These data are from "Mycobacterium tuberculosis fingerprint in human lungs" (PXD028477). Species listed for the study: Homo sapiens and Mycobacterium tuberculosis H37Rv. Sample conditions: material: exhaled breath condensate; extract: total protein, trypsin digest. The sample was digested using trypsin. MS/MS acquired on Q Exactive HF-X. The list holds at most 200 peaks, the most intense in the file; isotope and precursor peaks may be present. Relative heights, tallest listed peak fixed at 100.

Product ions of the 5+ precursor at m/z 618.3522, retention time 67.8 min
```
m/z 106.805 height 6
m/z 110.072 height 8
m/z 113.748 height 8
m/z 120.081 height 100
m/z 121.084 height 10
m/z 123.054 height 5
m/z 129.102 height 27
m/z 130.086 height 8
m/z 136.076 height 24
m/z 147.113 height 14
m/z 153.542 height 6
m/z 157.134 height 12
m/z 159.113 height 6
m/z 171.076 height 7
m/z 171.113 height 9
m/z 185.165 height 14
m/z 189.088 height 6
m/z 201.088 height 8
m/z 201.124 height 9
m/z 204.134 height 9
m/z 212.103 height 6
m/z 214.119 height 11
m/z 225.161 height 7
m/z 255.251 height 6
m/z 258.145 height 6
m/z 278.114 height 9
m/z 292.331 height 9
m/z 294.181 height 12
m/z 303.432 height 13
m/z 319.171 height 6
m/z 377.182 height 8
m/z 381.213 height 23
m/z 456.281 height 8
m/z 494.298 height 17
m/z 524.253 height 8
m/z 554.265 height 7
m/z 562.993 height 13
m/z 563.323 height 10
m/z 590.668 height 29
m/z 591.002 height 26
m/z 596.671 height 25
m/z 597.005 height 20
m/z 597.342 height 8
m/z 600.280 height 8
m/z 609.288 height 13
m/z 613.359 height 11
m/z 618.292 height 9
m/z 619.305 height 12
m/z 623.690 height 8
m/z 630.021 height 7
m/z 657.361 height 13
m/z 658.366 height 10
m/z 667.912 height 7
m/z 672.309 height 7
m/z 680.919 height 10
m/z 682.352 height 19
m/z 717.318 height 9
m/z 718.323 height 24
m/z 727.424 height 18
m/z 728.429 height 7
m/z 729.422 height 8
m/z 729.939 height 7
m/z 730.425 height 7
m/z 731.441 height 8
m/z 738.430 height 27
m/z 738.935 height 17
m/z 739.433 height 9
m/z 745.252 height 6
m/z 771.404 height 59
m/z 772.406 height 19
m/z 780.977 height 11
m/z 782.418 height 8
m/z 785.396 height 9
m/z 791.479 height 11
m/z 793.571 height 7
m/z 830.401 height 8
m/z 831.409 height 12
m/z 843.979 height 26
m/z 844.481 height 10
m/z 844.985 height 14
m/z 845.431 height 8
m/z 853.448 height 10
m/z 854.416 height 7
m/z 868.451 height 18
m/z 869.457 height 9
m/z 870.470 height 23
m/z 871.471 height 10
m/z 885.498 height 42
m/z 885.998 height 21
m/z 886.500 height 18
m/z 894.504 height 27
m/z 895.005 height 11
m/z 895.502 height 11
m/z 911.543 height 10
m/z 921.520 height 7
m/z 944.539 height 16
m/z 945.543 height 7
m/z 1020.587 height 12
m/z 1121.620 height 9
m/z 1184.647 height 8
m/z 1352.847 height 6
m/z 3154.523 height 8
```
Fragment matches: [(147.113, "y1"), (294.181, "y2"), (381.213, "y3"), (494.298, "y4"), (657.361, "y5"), (771.404, "y6"), (870.470, "y7"), (921.520, "b9"), (1020.587, "b10"), (680.919, "b13^2"), (738.430, "b14^2"), (843.979, "b16^2"), (562.993, "b16^3"), (894.504, "b17^2"), (596.671, "b17^3"), (129.102, "y1-18"), (130.086, "y1-17"), (853.448, "y7-17"), (729.422, "b14-18^2"), (885.498, "b17-18^2"), (201.124, "internal TV"), (212.103, "internal PN"), (214.119, "internal VN"), (278.114, "internal NY"), (377.182, "internal VNY"), (456.281, "internal KVLD"), (110.072, "Imm-H"), (120.081, "Imm-F"), (136.076, "Imm-Y"), (121.084, "Imm-F isotope"), (563.323, "b16^3 isotope"), (597.005, "b17^3 isotope"), (597.342, "b17^3 2nd isotope"), (658.366, "y5 isotope"), (738.935, "b14^2 isotope"), (739.433, "b14^2 2nd isotope"), (772.406, "y6 isotope"), (844.481, "b16^2 isotope"), (844.985, "b16^2 2nd isotope"), (871.471, "y7 isotope"), (885.998, "b17-18^2 isotope"), (886.500, "b17-18^2 2nd isotope"), (895.005, "b17^2 isotope"), (895.502, "b17^2 2nd isotope")]
Putative peptide: GSHGKIVELVKVLDPNTVFALVNYISFK (very likely, 90%)
PTMs: none
Calculated monoisotopic mass: 3086.7168 Da
Backbone bonds with an ion: 13 of 27
Source protein: Alpha-1-antiproteinase (SERPINA1, P34955)
Residues: 186-213
Organism: Bos taurus
Neutral mass: 3086.725 Da